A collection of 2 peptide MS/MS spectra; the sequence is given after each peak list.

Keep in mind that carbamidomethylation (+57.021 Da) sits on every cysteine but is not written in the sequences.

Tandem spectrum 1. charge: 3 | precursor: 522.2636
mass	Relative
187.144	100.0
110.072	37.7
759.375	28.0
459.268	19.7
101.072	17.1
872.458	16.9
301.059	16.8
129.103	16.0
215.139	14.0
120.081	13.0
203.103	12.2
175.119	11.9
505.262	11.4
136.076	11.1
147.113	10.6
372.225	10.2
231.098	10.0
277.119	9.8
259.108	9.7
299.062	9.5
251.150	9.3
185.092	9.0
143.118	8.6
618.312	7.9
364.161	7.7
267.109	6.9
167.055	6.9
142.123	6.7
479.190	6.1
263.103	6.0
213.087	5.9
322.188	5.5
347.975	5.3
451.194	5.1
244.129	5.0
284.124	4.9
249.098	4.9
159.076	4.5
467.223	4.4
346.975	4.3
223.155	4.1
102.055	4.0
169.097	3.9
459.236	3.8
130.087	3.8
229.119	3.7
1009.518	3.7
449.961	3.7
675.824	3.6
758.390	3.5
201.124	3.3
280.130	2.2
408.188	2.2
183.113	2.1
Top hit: TLDPEHLGQN(deam)GVQR
Chance of being right: 0.95
Order not fixed by the main ion series: T1-L2, P4-E5, G8-N10, G11-Q13
Peak identities: 101.072 [Imm-Q], 102.055 [Imm-E], 110.072 [Imm-H], 175.119 [y(1)], 185.092 [DP-CO internal], 187.144 [a(2)], 201.124 [LD-CO internal], 213.087 [DP internal], 215.139 [b(2)], 223.155 [HL-CO internal], 229.119 [LD internal], 249.098 [EH-H2O internal], 251.150 [HL internal], 267.109 [EH internal], 364.161 [PEH internal], 459.268 [y(4)], 479.190 [DPEH internal], 505.262 [y(9)++], 618.312 [y(11)++], 675.824 [y(12)++], 759.375 [y(7)], 872.458 [y(8)], 1009.518 [y(9)]

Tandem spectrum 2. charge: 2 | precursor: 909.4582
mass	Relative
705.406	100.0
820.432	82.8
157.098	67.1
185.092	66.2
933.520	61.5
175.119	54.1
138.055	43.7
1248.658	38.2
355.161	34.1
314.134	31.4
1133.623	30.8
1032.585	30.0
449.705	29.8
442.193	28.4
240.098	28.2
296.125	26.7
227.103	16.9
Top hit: SPEQQDTVLN(deam)GNFIVR
Chance of being right: 0.99
Order not fixed by the main ion series: S1-P2, G11-V15
Peak identities: 157.098 [a(2)], 175.119 [y(1)], 185.092 [b(2)], 227.103 [PE internal], 296.125 [b(3)-H2O], 314.134 [b(3)], 355.161 [PEQ internal], 442.193 [b(4)], 705.406 [y(6)], 820.432 [y(7)], 933.520 [y(8)], 1032.585 [y(9)], 1133.623 [y(10)], 1248.658 [y(11)]

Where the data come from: Organism: Equus caballus. Sample details: material: synovial fluid; extract: ProteoMiner depleted. Digestion was done with trypsin. Which instrument? Q Exactive.